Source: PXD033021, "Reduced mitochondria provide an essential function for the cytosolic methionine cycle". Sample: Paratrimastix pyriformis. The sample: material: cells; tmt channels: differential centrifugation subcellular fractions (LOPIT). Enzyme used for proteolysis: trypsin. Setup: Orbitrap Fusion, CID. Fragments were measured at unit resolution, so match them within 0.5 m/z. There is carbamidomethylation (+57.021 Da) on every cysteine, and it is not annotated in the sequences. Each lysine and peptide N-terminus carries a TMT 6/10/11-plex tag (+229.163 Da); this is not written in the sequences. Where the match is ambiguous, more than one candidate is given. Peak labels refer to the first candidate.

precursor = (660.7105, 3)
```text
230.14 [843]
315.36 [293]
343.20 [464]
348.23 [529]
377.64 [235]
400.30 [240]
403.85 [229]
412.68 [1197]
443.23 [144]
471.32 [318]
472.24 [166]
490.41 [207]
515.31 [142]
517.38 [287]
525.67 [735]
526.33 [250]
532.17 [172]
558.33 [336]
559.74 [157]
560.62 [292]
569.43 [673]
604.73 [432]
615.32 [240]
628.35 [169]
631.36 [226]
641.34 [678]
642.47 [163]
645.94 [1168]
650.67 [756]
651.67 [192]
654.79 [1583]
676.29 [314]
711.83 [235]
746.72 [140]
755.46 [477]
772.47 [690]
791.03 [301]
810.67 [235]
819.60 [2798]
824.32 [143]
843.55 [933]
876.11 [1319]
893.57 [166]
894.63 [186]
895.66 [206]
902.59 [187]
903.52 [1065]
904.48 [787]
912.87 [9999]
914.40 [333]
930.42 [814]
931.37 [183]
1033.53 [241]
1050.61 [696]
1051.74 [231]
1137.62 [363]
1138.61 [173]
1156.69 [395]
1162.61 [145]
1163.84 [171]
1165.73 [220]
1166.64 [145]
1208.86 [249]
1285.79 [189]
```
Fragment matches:
- 348.23: y3++
- 412.68: y4++
- 1050.61: y6+
- 1137.62: y7+
- 569.43: y7++
- 604.73: y8++
- 711.83: y10++
- 791.03: y12++
- 819.60: y13++
- 343.20: b1+
- 400.30: b2+
- 471.32: b3+
- 558.33: b4+
- 772.47: b6+
- 843.55: b7+
- 930.42: b8+
- 1156.69: b10+
- 903.52: b13++
- 1033.53: y6-NH3+
- 641.34: b5-H2O+
- 315.36: a1+
- 631.36: a5+
- 654.79: precursor-H2O+++
- 642.47: b5-H2O+ isotope
- 931.37: b8+ isotope
- 1051.74: y6+ isotope
Assignment: LGASTIASPEEYKR [very high]
Modified residues: only the fixed ones
Monoisotopic mass: 1979.1093 Da
Backbone bonds with an ion: 10 of 13
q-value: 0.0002
Protein's organism: Paratrimastix pyriformis
Neutral mass: 1979.110 Da